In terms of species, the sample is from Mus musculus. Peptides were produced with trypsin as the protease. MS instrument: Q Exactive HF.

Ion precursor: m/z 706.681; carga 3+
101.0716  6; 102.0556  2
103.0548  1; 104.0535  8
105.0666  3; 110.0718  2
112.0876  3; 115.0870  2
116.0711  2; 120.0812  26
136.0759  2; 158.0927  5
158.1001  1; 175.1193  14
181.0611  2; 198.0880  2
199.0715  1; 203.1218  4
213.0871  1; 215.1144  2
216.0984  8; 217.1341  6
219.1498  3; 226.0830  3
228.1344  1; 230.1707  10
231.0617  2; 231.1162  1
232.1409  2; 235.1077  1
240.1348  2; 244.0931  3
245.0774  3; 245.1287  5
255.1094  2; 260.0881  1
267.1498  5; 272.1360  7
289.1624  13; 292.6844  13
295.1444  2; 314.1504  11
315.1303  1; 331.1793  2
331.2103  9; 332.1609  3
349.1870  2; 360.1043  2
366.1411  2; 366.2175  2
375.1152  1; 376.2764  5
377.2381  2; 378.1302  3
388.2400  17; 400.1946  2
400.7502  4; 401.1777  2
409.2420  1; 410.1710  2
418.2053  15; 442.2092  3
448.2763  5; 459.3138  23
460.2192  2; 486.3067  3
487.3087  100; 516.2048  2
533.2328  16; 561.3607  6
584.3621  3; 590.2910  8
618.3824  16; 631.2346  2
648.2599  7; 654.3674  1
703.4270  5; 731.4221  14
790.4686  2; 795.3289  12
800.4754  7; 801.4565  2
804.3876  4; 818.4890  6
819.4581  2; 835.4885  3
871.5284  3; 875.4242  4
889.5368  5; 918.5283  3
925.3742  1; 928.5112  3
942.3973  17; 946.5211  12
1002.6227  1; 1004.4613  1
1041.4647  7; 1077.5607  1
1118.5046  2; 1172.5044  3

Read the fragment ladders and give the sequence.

Precursor (3+) at m/z 706.681: neutral mass 2117.021 Da.

In the y series, reading runs from the C-terminus and begins at water plus a proton (19.018):
y1 175.1193: +156.1015 = R
y2 289.1624: +114.0431 = N
y3 418.2053: +129.0429 = E
y4 533.2328: +115.0275 = D
y5 648.2599: +115.0271 = D
y6 795.3289: +147.0690 = F
y7 942.3973: +147.0684 = F
y8 1041.4647: +99.0674 = V
y9 1172.5044: +131.0397 = M
Last y ion to whole peptide (MH+): 945.52 = a gap that this step does not resolve

The b series goes from the N-terminus, and its starting value is a proton (1.007):
b2 388.2400: +387.2327 = a gap that fits A + S, or G + T, after taking off the terminal +229.16 (order open)
b3 487.3087: +99.0687 = V
b4 584.3621: +97.0534 = P
b ion 946.5211: +362.1590 = a gap that this step does not resolve
b ion 1077.5607: +131.0396 = M

Putting the steps together: {387.2327}VP{362.1590}MVFFDDENR. This is not a full sequence.

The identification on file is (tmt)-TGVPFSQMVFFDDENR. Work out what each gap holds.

387.2327 = (tmt)-TG (calculated 387.232)
362.1590 = FSQ (calculated 362.159)
Peptide mass: 2117.009 Da (calculated).

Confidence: 99%
Peaks accounted for: 175.1193 -> y1, 289.1624 -> y2, 418.2053 -> y3, 533.2328 -> y4, 648.2599 -> y5, 795.3289 -> y6, 942.3973 -> y7, 1041.4647 -> y8, 1172.5044 -> y9, 388.2400 -> b2, 487.3087 -> b3, 584.3621 -> b4, 946.5211 -> b7, 1077.5607 -> b8, 158.0927 -> y1-NH3, 272.1360 -> y2-NH3, 400.1946 -> y3-H2O, 401.1777 -> y3-NH3, 516.2048 -> y4-NH3, 631.2346 -> y5-NH3, 925.3742 -> y7-NH3, 928.5112 -> b7-H2O, 459.3138 -> a3, 918.5283 -> a7, 198.0880 -> SQ-H2O internal, 203.1218 -> MV-CO internal, 216.0984 -> SQ internal, 217.1341 -> PF-CO internal, 226.0830 -> EN-H2O internal, 231.0617 -> DD internal, 231.1162 -> MV internal, 235.1077 -> FS internal, 244.0931 -> EN internal, 245.0774 -> DE internal, 245.1287 -> PF internal, 267.1498 -> FF-CO internal, 295.1444 -> FF internal, 314.1504 -> PFS-H2O internal, 332.1609 -> PFS internal, 360.1043 -> DDE internal, 378.1302 -> FDD internal, 410.1710 -> FFD internal, 460.2192 -> PFSQ internal, 101.0716 -> immonium Q, 102.0556 -> immonium E, 104.0535 -> immonium M, 112.0876 -> immonium R-NH3, 120.0812 -> immonium F, 230.1707 -> tag ion
Looks chimeric with: (tmt)-FALGISAINEAVDSGDVGR, 3+, precursor 707.38. Ions: 232.1409 -> y2, 331.2103 -> y3, 448.2763 -> b2, 561.3607 -> b3, 590.2910 -> y6, 618.3824 -> b4, 804.3876 -> y8, 875.4242 -> y9, 889.5368 -> b7, 1002.6227 -> b8, 1004.4613 -> y10, 1118.5046 -> y11